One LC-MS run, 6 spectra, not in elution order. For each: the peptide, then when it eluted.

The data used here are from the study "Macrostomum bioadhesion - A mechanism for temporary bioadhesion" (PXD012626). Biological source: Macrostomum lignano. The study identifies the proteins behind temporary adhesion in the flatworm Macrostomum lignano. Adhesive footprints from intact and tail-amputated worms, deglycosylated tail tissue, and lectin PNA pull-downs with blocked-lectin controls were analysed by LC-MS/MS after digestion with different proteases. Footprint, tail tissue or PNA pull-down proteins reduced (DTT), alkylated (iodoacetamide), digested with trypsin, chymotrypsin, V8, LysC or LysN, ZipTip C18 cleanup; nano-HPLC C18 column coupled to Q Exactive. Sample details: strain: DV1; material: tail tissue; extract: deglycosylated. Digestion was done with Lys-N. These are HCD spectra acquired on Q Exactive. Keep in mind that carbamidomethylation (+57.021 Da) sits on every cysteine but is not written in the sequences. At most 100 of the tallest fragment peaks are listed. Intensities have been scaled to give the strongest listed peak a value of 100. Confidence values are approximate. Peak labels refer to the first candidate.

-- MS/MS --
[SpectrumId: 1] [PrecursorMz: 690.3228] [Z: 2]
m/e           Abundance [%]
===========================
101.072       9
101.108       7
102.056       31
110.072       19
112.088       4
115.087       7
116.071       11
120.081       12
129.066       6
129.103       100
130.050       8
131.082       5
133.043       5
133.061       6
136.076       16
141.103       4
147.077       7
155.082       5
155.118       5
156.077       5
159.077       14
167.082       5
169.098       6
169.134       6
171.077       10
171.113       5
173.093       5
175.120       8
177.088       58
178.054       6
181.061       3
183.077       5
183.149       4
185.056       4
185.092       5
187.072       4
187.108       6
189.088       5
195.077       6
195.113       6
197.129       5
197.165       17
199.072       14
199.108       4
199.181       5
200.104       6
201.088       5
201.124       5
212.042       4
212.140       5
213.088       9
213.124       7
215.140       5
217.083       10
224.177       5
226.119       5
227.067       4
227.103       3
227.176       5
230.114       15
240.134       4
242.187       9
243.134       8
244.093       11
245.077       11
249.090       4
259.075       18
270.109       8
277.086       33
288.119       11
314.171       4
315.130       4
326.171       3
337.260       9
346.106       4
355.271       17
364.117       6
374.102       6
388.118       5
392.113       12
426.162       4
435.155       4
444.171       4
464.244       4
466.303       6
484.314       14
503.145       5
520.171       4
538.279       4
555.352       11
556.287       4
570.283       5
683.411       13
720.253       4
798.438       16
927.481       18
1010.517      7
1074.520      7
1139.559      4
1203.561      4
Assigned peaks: 177.088 is y2+, 242.187 is b2+, 355.271 is b3+, 484.314 is b4+, 555.352 is b5+, 683.411 is b6+, 798.438 is b7+, 927.481 is b8+, 464.244 is b8++, 1074.520 is b9+, 1203.561 is b10+, 159.077 is y2-H2O+, 288.119 is y3-H2O+, 435.155 is y4-H2O+, 224.177 is b2-H2O+, 337.260 is b3-H2O+, 466.303 is b4-H2O+, 1010.517 is b9-CH4SO+, 1139.559 is b10-CH4SO+, 101.108 is a1+, 314.171 is int(LEA), 315.130 is int(AQD), 346.106 is int(M(ox)ES-H2O), 364.117 is int(M(ox)ES), 374.102 is int(DEM(ox)-H2O), 392.113 is int(DEM(ox)), 444.171 is int(EAQD), 520.171 is int(QDEM(ox)), 101.072 is immonium Q, 102.056 is immonium E
ID: KLLEAQDEM(ox)ESA (99%)
RT (min): 24.8

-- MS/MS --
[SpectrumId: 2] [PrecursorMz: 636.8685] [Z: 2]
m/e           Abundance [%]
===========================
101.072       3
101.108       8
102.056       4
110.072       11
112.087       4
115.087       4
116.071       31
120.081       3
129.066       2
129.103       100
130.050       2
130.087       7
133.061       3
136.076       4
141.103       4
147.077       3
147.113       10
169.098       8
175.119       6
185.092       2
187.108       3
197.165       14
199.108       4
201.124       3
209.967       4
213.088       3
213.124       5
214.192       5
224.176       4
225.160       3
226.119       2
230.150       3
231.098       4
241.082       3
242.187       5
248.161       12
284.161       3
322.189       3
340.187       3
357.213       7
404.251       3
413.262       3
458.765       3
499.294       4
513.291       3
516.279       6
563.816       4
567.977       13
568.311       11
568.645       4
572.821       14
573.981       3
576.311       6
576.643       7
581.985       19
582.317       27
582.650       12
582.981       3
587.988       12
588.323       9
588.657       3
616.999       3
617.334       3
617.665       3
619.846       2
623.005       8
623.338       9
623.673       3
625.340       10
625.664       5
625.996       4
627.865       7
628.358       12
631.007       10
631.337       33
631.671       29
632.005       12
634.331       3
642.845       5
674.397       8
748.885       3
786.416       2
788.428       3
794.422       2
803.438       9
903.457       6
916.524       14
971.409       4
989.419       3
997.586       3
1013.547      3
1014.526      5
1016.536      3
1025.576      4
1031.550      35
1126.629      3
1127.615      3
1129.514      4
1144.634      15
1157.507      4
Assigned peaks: 147.113 is y1+, 248.161 is y2+, 404.251 is y4+, 674.397 is y6+, 803.438 is y7+, 916.524 is y8+, 458.765 is y8++, 1031.550 is y9+, 516.279 is y9++, 1144.634 is y10+, 572.821 is y10++, 242.187 is b2+, 357.213 is b3+, 1025.576 is b9+, 513.291 is b9++, 1126.629 is b10+, 563.816 is b10++, 129.103 is y1-H2O+, 130.087 is y1-NH3+, 230.150 is y2-H2O+, 786.416 is y7-NH3+, 1013.547 is y9-H2O+, 1014.526 is y9-NH3+, 1127.615 is y10-NH3+, 224.176 is b2-H2O+, 225.160 is b2-NH3+, 340.187 is b3-NH3+, 582.317 is b5-NH3+, 101.108 is a1+, 214.192 is a2+, 997.586 is a9+, 627.865 is prec-H2O++, 628.358 is prec-NH3++, 102.056 is immonium E, 112.087 is immonium R-NH3
ID: KIDLENRGVTK (99%)
RT (min): 20.5

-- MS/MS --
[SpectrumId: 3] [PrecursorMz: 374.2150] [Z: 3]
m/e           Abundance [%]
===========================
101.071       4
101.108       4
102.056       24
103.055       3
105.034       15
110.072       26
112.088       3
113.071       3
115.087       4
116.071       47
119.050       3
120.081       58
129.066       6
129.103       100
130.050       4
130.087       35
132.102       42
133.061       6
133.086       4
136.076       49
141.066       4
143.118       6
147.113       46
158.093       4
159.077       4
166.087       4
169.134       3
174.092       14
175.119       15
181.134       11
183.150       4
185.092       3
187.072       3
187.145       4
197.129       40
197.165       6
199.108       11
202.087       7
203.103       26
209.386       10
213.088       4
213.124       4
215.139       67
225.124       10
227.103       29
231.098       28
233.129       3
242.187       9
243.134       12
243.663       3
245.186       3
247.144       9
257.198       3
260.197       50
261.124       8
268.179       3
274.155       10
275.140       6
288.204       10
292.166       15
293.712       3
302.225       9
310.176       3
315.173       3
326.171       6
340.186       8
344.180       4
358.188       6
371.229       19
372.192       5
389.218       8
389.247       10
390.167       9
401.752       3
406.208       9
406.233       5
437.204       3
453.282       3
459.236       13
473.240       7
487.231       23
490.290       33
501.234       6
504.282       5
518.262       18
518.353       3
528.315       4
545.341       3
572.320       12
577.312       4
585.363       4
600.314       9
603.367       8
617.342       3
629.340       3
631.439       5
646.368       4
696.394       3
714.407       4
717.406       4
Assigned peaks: 147.113 is y1+, 260.197 is y2+, 490.290 is y4+, 603.367 is y5+, 292.166 is b2+, 389.218 is b3+, 518.262 is b4+, 129.103 is y1-H2O+, 130.087 is y1-NH3+, 242.187 is y2-H2O+, 371.229 is y3-H2O+, 585.363 is y5-H2O+, 714.407 is y6-H2O+, 406.233 is y7-H2O++, 274.155 is b2-H2O+, 275.140 is b2-NH3+, 372.192 is b3-NH3+, 501.234 is b4-NH3+, 358.188 is b6-NH3++, 101.108 is a1+, 326.171 is int(ELT-H2O), 340.186 is int(PEL), 344.180 is int(ELT), 390.167 is int(YPE), 102.056 is immonium E, 136.076 is immonium Y
ID: KYPELTELK (99%)
RT (min): 30.4

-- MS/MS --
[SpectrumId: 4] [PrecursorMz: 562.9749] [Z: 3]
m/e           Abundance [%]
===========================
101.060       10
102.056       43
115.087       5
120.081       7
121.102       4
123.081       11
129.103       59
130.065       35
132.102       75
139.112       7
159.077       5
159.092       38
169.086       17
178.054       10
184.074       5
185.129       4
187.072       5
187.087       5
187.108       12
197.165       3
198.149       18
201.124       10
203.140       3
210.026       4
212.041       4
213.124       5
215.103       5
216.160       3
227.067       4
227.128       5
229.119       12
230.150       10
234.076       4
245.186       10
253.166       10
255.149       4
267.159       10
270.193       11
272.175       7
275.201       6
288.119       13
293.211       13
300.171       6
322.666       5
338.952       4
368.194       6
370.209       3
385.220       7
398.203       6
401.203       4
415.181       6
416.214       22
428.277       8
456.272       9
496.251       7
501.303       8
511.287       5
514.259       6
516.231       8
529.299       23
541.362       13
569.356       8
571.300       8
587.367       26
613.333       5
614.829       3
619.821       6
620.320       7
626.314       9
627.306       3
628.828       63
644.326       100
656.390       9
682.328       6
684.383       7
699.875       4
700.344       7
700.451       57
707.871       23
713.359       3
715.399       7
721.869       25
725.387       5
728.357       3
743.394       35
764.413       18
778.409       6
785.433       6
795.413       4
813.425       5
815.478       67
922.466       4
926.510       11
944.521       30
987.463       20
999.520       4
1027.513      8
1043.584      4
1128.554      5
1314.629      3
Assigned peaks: 132.102 is y1+, 245.186 is y2+, 587.367 is y4+, 700.451 is y5+, 815.478 is y6+, 944.521 is y7+, 1043.584 is y8+, 230.150 is b2+, 416.214 is b4+, 529.299 is b5+, 644.326 is b6+, 322.666 is b6++, 743.394 is b7+, 987.463 is b9+, 628.828 is b11++, 721.869 is b12++, 778.409 is b13++, 569.356 is y4-H2O+, 926.510 is y7-H2O+, 571.300 is y9-NH3++, 213.124 is b2-NH3+, 398.203 is b4-H2O+, 511.287 is b5-H2O+, 626.314 is b6-H2O+, 725.387 is b7-H2O+, 619.821 is b11-H2O++, 620.320 is b11-NH3++, 713.359 is b12-NH3++, 501.303 is a5+, 715.399 is a7+, 159.077 is int(TG), 187.072 is int(GE), 187.108 is int(DV-CO), 201.124 is int(ID-CO), 215.103 is int(DV), 229.119 is int(ID), 270.193 is int(LR), 272.175 is int(WL-CO), 288.119 is int(TGE), 300.171 is int(WL), 385.220 is int(DLR), 401.203 is int(TGEI), 415.181 is int(GEID), 456.272 is int(LRW), 514.259 is int(EDLR), 102.056 is immonium E, 159.092 is immonium W
ID: KTGEIDVEDLRWLL (99%)
RT (min): 57.9

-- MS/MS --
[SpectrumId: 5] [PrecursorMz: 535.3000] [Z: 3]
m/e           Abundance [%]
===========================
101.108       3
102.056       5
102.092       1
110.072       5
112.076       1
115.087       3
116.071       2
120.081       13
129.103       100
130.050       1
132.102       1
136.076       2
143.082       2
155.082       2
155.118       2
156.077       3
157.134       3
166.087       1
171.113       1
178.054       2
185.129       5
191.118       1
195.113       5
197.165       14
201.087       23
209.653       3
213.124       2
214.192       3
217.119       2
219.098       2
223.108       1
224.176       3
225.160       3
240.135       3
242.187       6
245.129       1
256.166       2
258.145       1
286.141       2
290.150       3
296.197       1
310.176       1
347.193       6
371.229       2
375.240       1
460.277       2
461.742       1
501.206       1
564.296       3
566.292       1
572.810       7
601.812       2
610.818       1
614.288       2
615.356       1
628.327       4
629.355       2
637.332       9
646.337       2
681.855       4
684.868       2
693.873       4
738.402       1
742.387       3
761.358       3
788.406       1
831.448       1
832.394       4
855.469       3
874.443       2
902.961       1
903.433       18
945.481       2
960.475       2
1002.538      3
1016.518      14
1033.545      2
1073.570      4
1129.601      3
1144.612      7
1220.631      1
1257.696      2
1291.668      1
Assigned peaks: 219.098 is y2+, 347.193 is y3+, 460.277 is y4+, 960.475 is y8+, 1073.570 is y9+, 1220.631 is y10+, 610.818 is y10++, 1291.668 is y11+, 646.337 is y11++, 681.855 is y12++, 738.402 is y13++, 242.187 is b2+, 1144.612 is b10+, 572.810 is b10++, 1257.696 is b11+, 629.355 is b11++, 201.087 is y2-H2O+, 601.812 is y10-H2O++, 637.332 is y11-H2O++, 224.176 is b2-H2O+, 225.160 is b2-NH3+, 296.197 is b3-NH3+, 564.296 is b10-NH3++, 101.108 is a1+, 214.192 is a2+, 256.166 is int(IAA), 290.150 is int(AAF), 371.229 is int(IKE), 501.206 is int(NRDD), 102.056 is immonium E, 120.081 is immonium F
ID: KIAAFLNRDDIKEA (99%)
RT (min): 31.5

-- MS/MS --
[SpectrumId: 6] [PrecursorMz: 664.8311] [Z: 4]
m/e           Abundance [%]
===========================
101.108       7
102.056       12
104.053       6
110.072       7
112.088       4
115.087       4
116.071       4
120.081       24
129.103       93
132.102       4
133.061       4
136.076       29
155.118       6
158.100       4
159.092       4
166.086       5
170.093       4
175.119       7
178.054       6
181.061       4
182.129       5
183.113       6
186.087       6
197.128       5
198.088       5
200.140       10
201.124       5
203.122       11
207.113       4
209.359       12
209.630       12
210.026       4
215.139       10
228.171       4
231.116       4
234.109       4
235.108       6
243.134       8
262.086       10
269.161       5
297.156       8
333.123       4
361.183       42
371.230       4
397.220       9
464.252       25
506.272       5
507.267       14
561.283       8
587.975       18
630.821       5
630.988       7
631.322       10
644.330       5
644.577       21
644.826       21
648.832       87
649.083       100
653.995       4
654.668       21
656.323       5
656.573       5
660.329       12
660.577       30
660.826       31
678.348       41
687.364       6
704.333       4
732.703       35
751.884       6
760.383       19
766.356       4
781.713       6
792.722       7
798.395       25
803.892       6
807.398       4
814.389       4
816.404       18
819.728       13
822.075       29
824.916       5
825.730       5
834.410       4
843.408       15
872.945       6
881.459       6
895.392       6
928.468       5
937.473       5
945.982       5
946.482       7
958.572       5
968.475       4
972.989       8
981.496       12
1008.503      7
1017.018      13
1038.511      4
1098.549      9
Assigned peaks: 175.119 is y1+, 209.630 is y3++, 361.183 is y6++, 561.283 is y10++, 464.252 is y12+++, 507.267 is y13+++, 824.916 is y14++, 881.459 is y15++, 587.975 is y15+++, 945.982 is y16++, 630.988 is y16+++, 981.496 is y17++, 654.668 is y17+++, 1017.018 is y18++, 678.348 is y18+++, 1098.549 is y19++, 732.703 is y19+++, 781.713 is y20+++, 819.728 is y21+++, 843.408 is y22+++, 200.140 is b2+, 231.116 is b4++, 766.356 is b7+, 895.392 is b8+, 803.892 is b14++, 968.475 is b17++, 704.333 is y6-NH3+, 630.821 is y11-NH3++, 687.364 is y12-NH3++, 751.884 is y13-NH3++, 816.404 is y14-NH3++, 872.945 is y15-NH3++, 937.473 is y16-NH3++, 972.989 is y17-NH3++, 1008.503 is y18-NH3++, 182.129 is b2-H2O+, 183.113 is b2-NH3+, 297.156 is b3-NH3+, 397.220 is b4-CH4SO+, 631.322 is b6-CH4SO+, 101.108 is a1+, 648.832 is prec-CH4SO++++, 660.329 is prec-H2O++++, 660.577 is prec-NH3++++, 186.087 is int(AN), 201.124 is int(SL), 207.113 is int(YA-CO), 215.139 is int(EL-CO), 235.108 is int(YA), 243.134 is int(EL), 262.086 is int(NM(ox)), 333.123 is int(ANM(ox)), 102.056 is immonium E, 104.053 is immonium M, 112.088 is immonium R-NH3, 136.076 is immonium Y, 649.083 is prec-CH4SO++++ iso1, 660.826 is prec-NH3++++ iso1, 946.482 is y16++ iso1
ID: KANM(ox)YAAELEELRASLESSERSR (99%)
RT (min): 44.6